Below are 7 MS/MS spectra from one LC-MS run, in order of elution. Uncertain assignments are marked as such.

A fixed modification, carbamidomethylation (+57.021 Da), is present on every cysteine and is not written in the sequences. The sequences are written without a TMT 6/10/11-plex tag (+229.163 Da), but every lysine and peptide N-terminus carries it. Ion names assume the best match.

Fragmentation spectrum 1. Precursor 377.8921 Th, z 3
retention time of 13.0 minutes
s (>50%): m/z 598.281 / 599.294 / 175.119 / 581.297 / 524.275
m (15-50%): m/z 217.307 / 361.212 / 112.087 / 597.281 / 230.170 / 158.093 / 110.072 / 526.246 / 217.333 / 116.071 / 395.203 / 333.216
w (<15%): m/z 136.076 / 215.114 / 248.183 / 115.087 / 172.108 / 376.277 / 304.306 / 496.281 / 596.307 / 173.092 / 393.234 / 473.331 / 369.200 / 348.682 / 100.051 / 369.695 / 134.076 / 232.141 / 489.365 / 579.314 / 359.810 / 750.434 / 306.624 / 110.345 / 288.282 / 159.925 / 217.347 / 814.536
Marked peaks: no ion series assigned
Match: none found

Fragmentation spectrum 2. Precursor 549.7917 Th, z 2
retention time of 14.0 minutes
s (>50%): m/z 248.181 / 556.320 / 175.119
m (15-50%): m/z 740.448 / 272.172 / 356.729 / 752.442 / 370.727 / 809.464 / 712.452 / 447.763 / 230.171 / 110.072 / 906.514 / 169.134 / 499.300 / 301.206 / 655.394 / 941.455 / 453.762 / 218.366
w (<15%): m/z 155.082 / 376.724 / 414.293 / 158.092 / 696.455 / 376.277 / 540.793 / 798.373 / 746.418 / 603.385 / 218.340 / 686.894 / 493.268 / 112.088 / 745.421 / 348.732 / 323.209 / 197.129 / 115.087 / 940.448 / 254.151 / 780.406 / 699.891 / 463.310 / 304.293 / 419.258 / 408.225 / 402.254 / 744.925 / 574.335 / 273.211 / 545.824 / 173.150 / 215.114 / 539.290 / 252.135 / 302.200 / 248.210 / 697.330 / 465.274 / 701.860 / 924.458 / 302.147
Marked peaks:
- Imm-R-NH3, 112.088
- y1-NH3+, 158.092
- y1+, 175.119
- y2-NH3+, 215.114
- whole tag, 230.171
- a1+, 273.211
- b1+, 301.206
- y3-NH3+, 302.147
- b2+, 402.254
- y7+, 697.330
- b6+, 780.406
- y8+, 798.373
- b8+, 924.458
Match: ATFSGSSGR
Confidence: 90%
Modified residues: only the fixed ones | Molecular formula: C43[13C]4H76N13[15N]O16 | Mass error: +1.8 ppm | Intensity explained: 16% | Backbone bonds with an ion: 4 of 8

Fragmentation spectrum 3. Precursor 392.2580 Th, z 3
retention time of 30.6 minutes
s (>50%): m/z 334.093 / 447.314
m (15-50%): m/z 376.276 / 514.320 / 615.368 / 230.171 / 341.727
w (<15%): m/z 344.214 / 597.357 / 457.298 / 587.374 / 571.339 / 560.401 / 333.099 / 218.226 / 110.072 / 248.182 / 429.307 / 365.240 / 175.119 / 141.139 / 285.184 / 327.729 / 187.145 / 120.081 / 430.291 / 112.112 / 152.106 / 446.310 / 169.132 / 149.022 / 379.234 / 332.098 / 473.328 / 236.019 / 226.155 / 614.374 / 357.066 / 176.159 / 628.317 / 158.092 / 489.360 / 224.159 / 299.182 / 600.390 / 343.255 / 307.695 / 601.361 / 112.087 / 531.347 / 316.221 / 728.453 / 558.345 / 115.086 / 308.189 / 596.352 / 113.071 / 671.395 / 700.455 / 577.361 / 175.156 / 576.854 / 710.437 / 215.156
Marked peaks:
- y2++, 224.159
- whole tag, 230.171
- a1+, 316.221
- b1+, 344.214
- y1+, 376.276
- a2+, 429.307
- y2-NH3+, 430.291
- y2+, 447.314
- b2+, 457.298
- b3+, 514.320
- y3+, 560.401
- a4+, 587.374
- b4-H2O+, 597.357
- b4+, 615.368
- y5-H2O+, 700.455
- b5-H2O+, 710.437
- b5+, 728.453
Match: NLGTIAK
Confidence: 99%
Modified residues: only the fixed ones | Molecular formula: C47[13C]8H97N11[15N]2O14 | Mass error: +2.9 ppm | Intensity explained: 53% | Backbone bonds with an ion: 6 of 6

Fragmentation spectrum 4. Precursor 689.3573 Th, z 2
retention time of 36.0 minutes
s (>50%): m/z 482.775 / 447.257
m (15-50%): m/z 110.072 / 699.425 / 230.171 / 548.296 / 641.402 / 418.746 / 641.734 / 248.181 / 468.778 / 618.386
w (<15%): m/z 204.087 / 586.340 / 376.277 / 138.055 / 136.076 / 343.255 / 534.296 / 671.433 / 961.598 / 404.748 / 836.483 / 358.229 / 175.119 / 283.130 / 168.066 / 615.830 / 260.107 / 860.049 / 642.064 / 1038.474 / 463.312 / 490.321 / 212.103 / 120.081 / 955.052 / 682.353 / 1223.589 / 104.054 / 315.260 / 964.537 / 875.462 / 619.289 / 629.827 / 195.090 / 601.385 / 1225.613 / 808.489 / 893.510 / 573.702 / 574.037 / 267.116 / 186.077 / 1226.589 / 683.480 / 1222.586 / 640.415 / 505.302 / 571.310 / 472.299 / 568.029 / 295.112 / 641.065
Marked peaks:
- Imm-M, 104.054
- Imm-H, 110.072
- Imm-Y, 136.076
- internal-HG, 195.090
- whole tag, 230.171
- internal-GAM, 260.107
- internal-MY-CO, 267.116
- y2+, 283.130
- internal-MY, 295.112
- a1+, 315.260
- b1+, 343.255
- b5++, 418.746
- b6++, 447.257
- b2+, 472.299
- b7++, 482.775
- b8++, 548.296
- b3+, 586.340
- b9++, 629.827
- a4+, 671.433
- b4+, 699.425
- a5+, 808.489
- b5+, 836.483
- b6+, 893.510
- b7+, 964.537
Match: LENLHGAMYT
Confidence: 99%
Modified residues: only the fixed ones | Molecular formula: C58[13C]4H97N14[15N]O18S | Mass error: +2.8 ppm | Intensity explained: 61% | Backbone bonds with an ion: 9 of 9 | Taxon: Rattus norvegicus

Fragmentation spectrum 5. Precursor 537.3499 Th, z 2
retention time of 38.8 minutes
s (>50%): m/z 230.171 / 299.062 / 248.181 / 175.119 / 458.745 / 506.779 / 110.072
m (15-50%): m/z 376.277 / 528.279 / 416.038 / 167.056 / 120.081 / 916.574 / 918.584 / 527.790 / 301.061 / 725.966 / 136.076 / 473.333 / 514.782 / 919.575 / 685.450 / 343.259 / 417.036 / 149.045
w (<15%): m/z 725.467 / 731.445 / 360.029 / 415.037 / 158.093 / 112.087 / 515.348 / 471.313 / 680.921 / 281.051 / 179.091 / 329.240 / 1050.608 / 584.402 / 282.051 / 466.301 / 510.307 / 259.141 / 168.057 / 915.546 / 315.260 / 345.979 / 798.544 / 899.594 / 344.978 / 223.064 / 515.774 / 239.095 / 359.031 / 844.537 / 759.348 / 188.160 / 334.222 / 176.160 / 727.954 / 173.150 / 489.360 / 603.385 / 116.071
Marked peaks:
- Imm-R-NH3, 112.087
- y1-NH3+, 158.093
- y1+, 175.119
- whole tag, 230.171
- y2-NH3+, 259.141
- a1+, 315.260
- b1+, 343.259
- b2+, 471.313
- b3+, 584.402
- y5+, 603.385
- b4+, 685.450
- y6+, 731.445
- b5+, 798.544
- b6+, 899.594
Match: LQITLTR
Confidence: 80%

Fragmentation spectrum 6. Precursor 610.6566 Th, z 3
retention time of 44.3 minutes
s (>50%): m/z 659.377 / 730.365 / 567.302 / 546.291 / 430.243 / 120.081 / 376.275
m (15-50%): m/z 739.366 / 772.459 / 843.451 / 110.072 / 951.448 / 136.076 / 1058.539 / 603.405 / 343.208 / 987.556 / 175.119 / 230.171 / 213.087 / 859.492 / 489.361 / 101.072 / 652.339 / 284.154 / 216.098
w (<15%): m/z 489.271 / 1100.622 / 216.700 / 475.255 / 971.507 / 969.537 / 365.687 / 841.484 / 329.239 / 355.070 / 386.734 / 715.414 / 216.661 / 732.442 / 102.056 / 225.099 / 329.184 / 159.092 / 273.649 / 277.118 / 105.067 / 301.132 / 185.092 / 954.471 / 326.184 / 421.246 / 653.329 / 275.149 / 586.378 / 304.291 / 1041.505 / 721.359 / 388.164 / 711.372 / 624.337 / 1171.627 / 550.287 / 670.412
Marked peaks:
- Imm-E, 102.056
- Imm-F, 120.081
- Imm-Y, 136.076
- whole tag, 230.171
- b1+, 329.239
- y1+, 376.275
- b2+, 489.271
- y2+, 489.361
- y3-NH3+, 586.378
- y3+, 603.405
- a3+, 624.337
- b3+, 652.339
- a4+, 711.372
- y4-NH3+, 715.414
- b4-H2O+, 721.359
- y4+, 732.442
- b4+, 739.366
- b6+, 951.448
Match: VCYSPDFENLK
Confidence: 99%
Modified residues: only the fixed ones | Molecular formula: C77[13C]8H130N16[15N]2O24S | Mass error: +2.4 ppm | Intensity explained: 29% | Backbone bonds with an ion: 9 of 10
Apparently also in the isolation window: NMALLSQLYHSPAR, 3+, precursor 610.67. Ions: y1+ 175.119, y3+ 343.208, y4+ 430.243, b2+ 475.255, b3+ 546.291, y5+ 567.302, b4+ 659.377, y6+ 730.365, b5+ 772.459, y7+ 843.451, b6+ 859.492, y8+ 971.507, b7+ 987.556, y9+ 1058.539, y10+ 1171.627

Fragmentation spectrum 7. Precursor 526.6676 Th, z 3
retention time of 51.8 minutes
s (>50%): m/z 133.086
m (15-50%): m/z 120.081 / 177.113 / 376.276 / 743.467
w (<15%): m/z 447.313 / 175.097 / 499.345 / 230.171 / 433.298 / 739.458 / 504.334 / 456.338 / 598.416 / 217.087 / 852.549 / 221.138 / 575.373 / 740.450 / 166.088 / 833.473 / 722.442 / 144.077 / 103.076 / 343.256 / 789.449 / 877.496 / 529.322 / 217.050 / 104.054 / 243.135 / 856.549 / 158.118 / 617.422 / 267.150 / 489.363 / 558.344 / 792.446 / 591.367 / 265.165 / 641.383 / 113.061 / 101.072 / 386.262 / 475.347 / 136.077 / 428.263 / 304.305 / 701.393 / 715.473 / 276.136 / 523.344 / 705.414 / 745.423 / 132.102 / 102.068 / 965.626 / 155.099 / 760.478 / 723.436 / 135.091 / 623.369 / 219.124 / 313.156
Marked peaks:
- Imm-Q, 101.072
- Imm-F, 120.081
- whole tag, 230.171
- y1+, 376.276
- b2+, 386.262
- y2+, 447.313
- b3+, 499.345
- y3-NH3+, 558.344
- y3+, 575.373
- y4-NH3+, 705.414
- a5+, 715.473
- y4+, 722.442
- b5+, 743.467
- b6+, 856.549
Match: GVIPFIFQAK
Confidence: 99%
Modified residues: only the fixed ones | Molecular formula: C72[13C]8H126N14[15N]2O16 | Mass error: +4.0 ppm | Intensity explained: 29% | Backbone bonds with an ion: 7 of 9

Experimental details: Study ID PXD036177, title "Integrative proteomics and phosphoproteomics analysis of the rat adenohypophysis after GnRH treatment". Sample: Rattus norvegicus. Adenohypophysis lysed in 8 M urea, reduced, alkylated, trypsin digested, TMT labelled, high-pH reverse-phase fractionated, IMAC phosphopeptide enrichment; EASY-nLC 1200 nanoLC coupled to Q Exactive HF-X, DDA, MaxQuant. Sample conditions: material: adenohypophysis; multiplexed conditions: negative control and GnRH (gonadorelin) treated. Protein digestion was performed with trypsin. Fragmented using HCD.